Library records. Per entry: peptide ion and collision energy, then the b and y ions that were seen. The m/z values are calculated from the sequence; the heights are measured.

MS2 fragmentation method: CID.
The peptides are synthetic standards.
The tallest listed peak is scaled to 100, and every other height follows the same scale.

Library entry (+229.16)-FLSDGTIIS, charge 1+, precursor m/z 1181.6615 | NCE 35
> 377.239=4 <b1>
> 490.287=7 <y5>
> 577.355=6 <b3>
> 692.346=61 <y7>
> 749.403=5 <b5>
> 805.430=2 <y8>
> 850.451=33 <b6>
> 963.535=74 <b7>
> 1076.619=100 <b8>

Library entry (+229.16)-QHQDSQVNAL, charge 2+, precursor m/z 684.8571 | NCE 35
> 317.182=2 <y3>
> 358.229=2 <b1>
> 413.206=2 <b5++>
> 416.250=10 <y4>
> 477.236=22 <b6++>
> 495.288=5 <b2>
> 526.770=23 <b7++>
> 544.309=1 <y5>
> 583.791=49 <b8++>
> 619.310=100 <b9++>
> 623.346=4 <b3>
> 631.341=2 <y6>
> 738.373=9 <b4>
> 825.405=3 <b5>
> 874.427=1 <y8>
> 953.464=13 <b6>
> 1011.485=1 <y9>
> 1052.532=15 <b7>

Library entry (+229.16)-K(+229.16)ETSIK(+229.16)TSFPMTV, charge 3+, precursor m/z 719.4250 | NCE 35
> 219.134=2 <y2>
> 294.218=4 <b1++>
> 350.174=4 <y3>
> 358.739=6 <b2++>
> 409.263=4 <b3++>
> 447.227=12 <y4>
> 452.779=6 <b4++>
> 509.321=4 <b5++>
> 570.320=6 <y8++>
> 587.428=24 <b1>
> 594.296=12 <y5>
> 626.862=14 <y9++>
> 670.378=75 <y10++>
> 687.950=69 <b6++>
> 738.474=12 <b7++>
> 781.990=24 <b8++>
> 782.375=20 <y7>
> 785.423=2 <y12++>
> 817.518=6 <b3>
> 855.524=100 <b9++>
> 904.050=29 <b10++>
> 904.550=20 <b4>
> 969.570=41 <b11++>
> 1017.634=2 <b5>
> 1020.094=6 <b12++>
> 1139.633=4 <y8>

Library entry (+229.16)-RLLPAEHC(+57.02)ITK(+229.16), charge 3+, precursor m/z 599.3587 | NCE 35
> 250.181=1 <b2++>
> 306.723=2 <b3++>
> 355.250=4 <b4++>
> 375.723=5 <y4++>
> 376.276=32 <y1>
> 386.271=5 <b1>
> 390.768=9 <b5++>
> 444.252=30 <y5++>
> 455.290=54 <b6++>
> 477.323=100 <y2>
> 499.355=7 <b2>
> 508.773=1 <y6++>
> 523.819=69 <b7++>
> 544.292=3 <y7++>
> 592.818=17 <y8++>
> 603.834=28 <b8++>
> 612.439=16 <b3>
> 649.360=3 <y9++>
> 660.376=40 <b9++>
> 705.902=6 <y10++>
> 709.492=2 <b4>
> 710.900=5 <b10++>
> 750.438=81 <y4>
> 780.529=11 <b5>
> 887.497=16 <y5>
> 909.572=48 <b6>
> 1046.631=8 <b7>

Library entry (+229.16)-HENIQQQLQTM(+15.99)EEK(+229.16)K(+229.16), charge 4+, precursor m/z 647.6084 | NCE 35
> 248.639=6 <b2++>
> 305.661=10 <b3++>
> 362.203=11 <b4++>
> 367.229=10 <b1>
> 376.276=9 <y1>
> 413.905=3 <y6+++>
> 426.232=21 <b5++>
> 431.792=12 <y3++>
> 456.592=7 <y7+++>
> 490.262=37 <b6++>
> 494.286=9 <y8+++>
> 496.272=17 <b2>
> 536.973=4 <y9+++>
> 554.291=83 <b7++>
> 569.831=22 <y5++>
> 579.659=10 <y10+++>
> 610.833=64 <b8++>
> 620.355=41 <y6++>
> 622.345=18 <y11+++>
> 660.040=2 <y12+++>
> 674.862=37 <b9++>
> 684.384=100 <y7++>
> 723.399=21 <b4>
> 725.386=13 <b10++>
> 733.534=1 <y2>
> 738.053=13 <b14+++>
> 740.926=73 <y8++>
> 798.904=3 <b11++>
> 804.955=43 <y9++>
> 851.457=22 <b5>
> 862.576=2 <y3>
> 863.425=6 <b12++>
> 868.984=39 <y10++>
> 927.946=2 <b13++>
> 933.014=8 <y11++>
> 979.516=6 <b6>
> 1107.574=4 <b7>
> 1220.658=4 <b8>

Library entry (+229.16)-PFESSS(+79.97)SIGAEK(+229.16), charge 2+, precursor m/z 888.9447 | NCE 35
> 327.223=3 <b1>
> 376.276=66 <y1>
> 474.291=9 <b2>
> 500.749=6 <y7++>
> 505.318=17 <y2>
> 576.355=15 <y3>
> 587.781=34 <y9++>
> 603.334=37 <b3>
> 633.377=45 <y4>
> 652.303=2 <y10++>
> 690.366=38 <b4>
> 725.837=12 <y11++>
> 746.461=21 <y5>
> 777.398=19 <b5>
> 833.493=100 <y6>
> 944.396=5 <b6>
> 1000.491=3 <y7>
> 1031.428=5 <b7>
> 1087.523=4 <y8>
> 1144.512=13 <b8>
> 1174.555=14 <y9>
> 1201.534=5 <b9>
> 1272.571=6 <b10>
> 1303.598=11 <y10>
> 1401.614=15 <b11>
> 1450.666=3 <y11>

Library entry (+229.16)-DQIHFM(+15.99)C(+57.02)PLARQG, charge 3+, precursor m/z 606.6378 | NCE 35
> 272.664=4 <y5++>
> 345.197=32 <b1>
> 360.199=8 <y3>
> 362.203=84 <b4++>
> 401.205=8 <y7++>
> 431.236=12 <y4>
> 435.737=28 <b5++>
> 473.256=24 <b2>
> 474.723=8 <y8++>
> 509.255=52 <b6++>
> 544.320=56 <y5>
> 548.257=28 <y9++>
> 586.340=100 <b3>
> 589.270=48 <b7++>
> 616.787=12 <y10++>
> 637.797=8 <b8++>
> 641.373=84 <y6>
> 673.329=4 <y11++>
> 694.339=20 <b9++>
> 723.399=48 <b4>
> 729.857=16 <b10++>
> 737.358=28 <y12++>
> 801.404=56 <y7>
> 807.908=4 <b11++>
> 870.467=8 <b5>
> 871.937=4 <b12++>
> 948.439=16 <y8>
> 1095.507=12 <y9>

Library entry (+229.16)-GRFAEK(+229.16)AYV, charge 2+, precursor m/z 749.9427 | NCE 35
> 287.192=1 <b1>
> 443.293=7 <b2>
> 455.266=2 <y6++>
> 528.800=7 <y7++>
> 574.353=36 <b6++>
> 590.361=3 <b3>
> 606.851=4 <y8++>
> 609.872=51 <b7++>
> 661.398=7 <b4>
> 691.403=100 <b8++>
> 709.445=34 <y4>
> 790.441=26 <b5>
> 838.487=3 <y5>
> 909.524=6 <y6>
> 1056.593=12 <y7>
> 1218.736=1 <b7>

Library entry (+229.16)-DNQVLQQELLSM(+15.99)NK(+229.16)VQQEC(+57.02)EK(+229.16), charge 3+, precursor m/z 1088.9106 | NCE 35
> 376.276=33 <y1>
> 587.299=33 <b3>
> 665.349=67 <y3>
> 686.367=67 <b4>
> 794.392=33 <y4>
> 799.451=67 <b5>
> 810.943=33 <y9++>
> 922.450=33 <y5>
> 927.510=100 <b6>
> 984.518=33 <y12++>
> 1041.060=67 <y13++>
> 1050.509=67 <y6>
> 1055.568=67 <b7>
> 1058.577=67 <b14++>
> 1149.577=67 <y7>
> 1172.141=67 <b16++>
> 1184.611=67 <b8>
> 1233.640=33 <y16++>
> 1236.170=33 <b17++>
> 1290.182=33 <y17++>
> 1297.695=33 <b9>
> 1300.691=33 <b18++>
> 1339.717=33 <y18++>
> 1410.779=67 <b10>
> 1445.228=67 <b20++>
> 1460.767=67 <y20++>

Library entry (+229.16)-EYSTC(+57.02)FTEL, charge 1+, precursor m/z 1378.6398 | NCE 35
> 522.276=12 <b2>
> 609.308=13 <b3>
> 710.356=14 <b4>
> 870.386=32 <b5>
> 1017.455=44 <b6>
> 1020.434=2 <y8>
> 1118.503=46 <b7>
> 1247.545=100 <b8>